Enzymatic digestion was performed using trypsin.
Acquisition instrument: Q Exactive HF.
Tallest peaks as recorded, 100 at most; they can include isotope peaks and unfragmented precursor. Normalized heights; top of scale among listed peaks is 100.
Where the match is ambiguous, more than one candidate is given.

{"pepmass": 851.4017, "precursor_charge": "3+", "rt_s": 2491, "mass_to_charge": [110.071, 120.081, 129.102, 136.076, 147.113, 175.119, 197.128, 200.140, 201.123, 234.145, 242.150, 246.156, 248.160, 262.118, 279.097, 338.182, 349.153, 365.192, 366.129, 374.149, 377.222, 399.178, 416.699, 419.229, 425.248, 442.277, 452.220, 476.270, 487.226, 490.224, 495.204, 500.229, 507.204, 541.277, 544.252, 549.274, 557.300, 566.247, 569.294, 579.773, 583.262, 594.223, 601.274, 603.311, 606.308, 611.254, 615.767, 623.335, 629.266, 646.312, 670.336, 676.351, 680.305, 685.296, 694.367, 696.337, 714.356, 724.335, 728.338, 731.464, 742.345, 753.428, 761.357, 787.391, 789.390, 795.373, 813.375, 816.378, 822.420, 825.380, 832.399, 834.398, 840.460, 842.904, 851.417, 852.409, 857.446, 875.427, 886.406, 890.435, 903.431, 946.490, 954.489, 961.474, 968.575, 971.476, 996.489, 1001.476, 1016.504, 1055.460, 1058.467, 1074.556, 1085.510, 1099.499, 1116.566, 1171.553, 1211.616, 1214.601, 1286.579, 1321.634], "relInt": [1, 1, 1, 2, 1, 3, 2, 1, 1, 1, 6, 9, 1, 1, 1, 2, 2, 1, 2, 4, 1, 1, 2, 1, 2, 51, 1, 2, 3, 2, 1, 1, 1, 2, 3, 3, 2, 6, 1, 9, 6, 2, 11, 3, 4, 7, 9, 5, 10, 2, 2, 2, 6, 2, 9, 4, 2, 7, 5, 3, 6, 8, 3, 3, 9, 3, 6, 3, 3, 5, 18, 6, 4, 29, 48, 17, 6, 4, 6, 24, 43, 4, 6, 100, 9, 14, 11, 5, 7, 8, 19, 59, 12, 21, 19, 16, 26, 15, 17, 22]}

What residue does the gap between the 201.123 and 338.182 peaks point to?
Taking the difference yields 137.059, in agreement with histidine (H), residue mass 137.059.

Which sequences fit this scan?
SIHPNPDAAISYDAENYAFDLTK (confidence 99%)

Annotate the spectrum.
110.07 immonium H, 120.08 immonium F, 129.10 y1-H2O+, 136.08 immonium Y, 147.11 y1+, 201.12 b2+, 248.16 y2+, 338.18 b3+, 366.13 int SYD, 416.70 b8++, 452.22 b9++, 476.27 y4+, 549.27 b5+, 606.31 y5-NH3+, 623.34 y5+, 676.35 y6-H2O+, 694.37 y6+, 761.36 b7+, 816.38 y14-H2O++, 825.38 y14++, 832.40 b8+, 857.45 y7+, 886.41 b9-NH3+, 903.43 b9+, 971.48 y8+, 1016.50 b10+, 1099.50 y20-NH3++, 1171.55 y10+, 1286.58 y11+

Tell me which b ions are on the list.
b2, b3, b5, b7, b8, b9 and b10.